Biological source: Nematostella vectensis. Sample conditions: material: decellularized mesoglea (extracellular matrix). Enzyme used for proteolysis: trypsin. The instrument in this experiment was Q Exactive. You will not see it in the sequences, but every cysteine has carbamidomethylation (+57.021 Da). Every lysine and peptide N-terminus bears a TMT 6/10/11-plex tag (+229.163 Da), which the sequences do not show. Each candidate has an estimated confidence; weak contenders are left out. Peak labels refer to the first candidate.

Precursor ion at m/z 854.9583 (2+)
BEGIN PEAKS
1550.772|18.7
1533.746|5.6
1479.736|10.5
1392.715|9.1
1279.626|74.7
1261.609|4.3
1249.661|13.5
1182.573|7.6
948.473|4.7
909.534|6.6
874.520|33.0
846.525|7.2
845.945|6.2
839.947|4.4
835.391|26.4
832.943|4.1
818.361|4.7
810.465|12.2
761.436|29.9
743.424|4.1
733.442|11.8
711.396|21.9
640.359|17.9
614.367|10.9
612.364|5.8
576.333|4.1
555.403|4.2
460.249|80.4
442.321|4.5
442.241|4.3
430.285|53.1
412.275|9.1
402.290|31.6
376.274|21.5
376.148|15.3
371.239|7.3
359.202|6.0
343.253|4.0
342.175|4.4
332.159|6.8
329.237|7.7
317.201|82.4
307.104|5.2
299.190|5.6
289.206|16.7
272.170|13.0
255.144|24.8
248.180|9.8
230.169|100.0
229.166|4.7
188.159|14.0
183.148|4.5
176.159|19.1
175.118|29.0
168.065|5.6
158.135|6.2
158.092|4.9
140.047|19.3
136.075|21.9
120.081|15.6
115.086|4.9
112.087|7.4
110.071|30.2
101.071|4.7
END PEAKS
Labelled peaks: 175.118 = y1 +R, 272.170 = y2 +P, 359.202 = y3 +S, 460.249 = y4 +T, 835.391 = y7 +PYD, 948.473 = y8 +L, 1182.573 = y10 +SF, 1279.626 = y11 +P, 1392.715 = y12 +L, 317.201 = b1 +S, 430.285 = b2 +L, 614.367 = b4 +PS, 761.436 = b5 +F, 874.520 = b6 +L, 1249.661 = b9 +PYD, 158.092 = y1-NH3, 255.144 = y2-NH3, 342.175 = y3-NH3, 442.241 = y4-H2O, 818.361 = y7-NH3, 1261.609 = y11-H2O, 412.275 = b2-H2O, 743.424 = b5-H2O, 289.206 = a1, 402.290 = a2, 733.442 = a5, 846.525 = a6, 845.945 = parent-H2O++, 332.159 = internal-PSF, 376.148 = internal-PYD, 112.087 = immonium R-NH3, 120.081 = immonium F, 136.075 = immonium Y, 230.169 = intact tag
Rank 1: SLPSFLPYDTSPR
Confidence in the match: almost certain, 99%
Molecular formula: C76[13C]4H122N17[15N]O23; Theoretical neutral mass: 1707.9035 Da; Precursor error: -0.8 ppm; Share of listed intensity explained: 72%; Source protein: DNA-directed RNA polymerase I subunit RPA1 (NEMVEDRAFT_v1g110368, A7S9W9); Position in protein: 479-491; Residues the ladder does not order: P7-D9